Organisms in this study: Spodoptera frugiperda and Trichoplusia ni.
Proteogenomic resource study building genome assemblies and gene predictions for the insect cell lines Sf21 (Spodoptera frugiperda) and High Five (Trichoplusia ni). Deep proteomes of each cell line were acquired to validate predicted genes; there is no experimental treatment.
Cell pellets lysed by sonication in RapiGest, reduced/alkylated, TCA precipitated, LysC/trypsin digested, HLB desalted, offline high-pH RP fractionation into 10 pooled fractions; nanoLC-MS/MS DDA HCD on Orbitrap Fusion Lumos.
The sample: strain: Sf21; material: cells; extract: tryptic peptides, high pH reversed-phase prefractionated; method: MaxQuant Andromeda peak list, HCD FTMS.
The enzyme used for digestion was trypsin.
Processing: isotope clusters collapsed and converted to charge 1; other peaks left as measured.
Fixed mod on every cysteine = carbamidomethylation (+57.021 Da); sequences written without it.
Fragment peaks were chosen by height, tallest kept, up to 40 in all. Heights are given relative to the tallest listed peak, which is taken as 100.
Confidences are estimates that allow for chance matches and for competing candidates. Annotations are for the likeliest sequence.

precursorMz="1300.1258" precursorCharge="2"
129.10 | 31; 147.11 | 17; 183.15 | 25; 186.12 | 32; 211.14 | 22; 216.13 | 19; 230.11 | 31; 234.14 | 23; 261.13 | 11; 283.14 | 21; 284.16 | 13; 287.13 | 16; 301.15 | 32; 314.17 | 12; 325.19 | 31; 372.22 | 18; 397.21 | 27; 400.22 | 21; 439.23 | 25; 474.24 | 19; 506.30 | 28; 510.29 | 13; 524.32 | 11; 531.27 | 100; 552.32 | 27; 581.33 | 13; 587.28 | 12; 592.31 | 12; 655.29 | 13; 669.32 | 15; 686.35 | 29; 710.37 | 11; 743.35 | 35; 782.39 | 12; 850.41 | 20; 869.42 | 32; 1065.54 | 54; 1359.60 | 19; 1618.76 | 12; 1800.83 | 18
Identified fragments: 129.10 = y1-H2O; 147.11 = y1; 216.13 = y2-H2O; 234.14 = y2; 283.14 = b3-H2O; 287.13 = internal TNA; 301.15 = b3; 314.17 = internal IAE; 372.22 = a4; 397.21 = y3; 400.22 = b4; 510.29 = y4; 581.33 = y5; 669.32 = b7-NH3; 686.35 = b7; 710.37 = y6; 1359.60 = y11; 1800.83 = y15
Potential peptides:
#1 VSNVTNAIAELQFEEEDEALYSK (very strong, 99%)
Mods: none | Elemental formula: C113H175N27O43 | Monoisotopic mass: 2598.2337 Da | Share of listed intensity explained: 38% | Cleavages seen: 11 of 22 | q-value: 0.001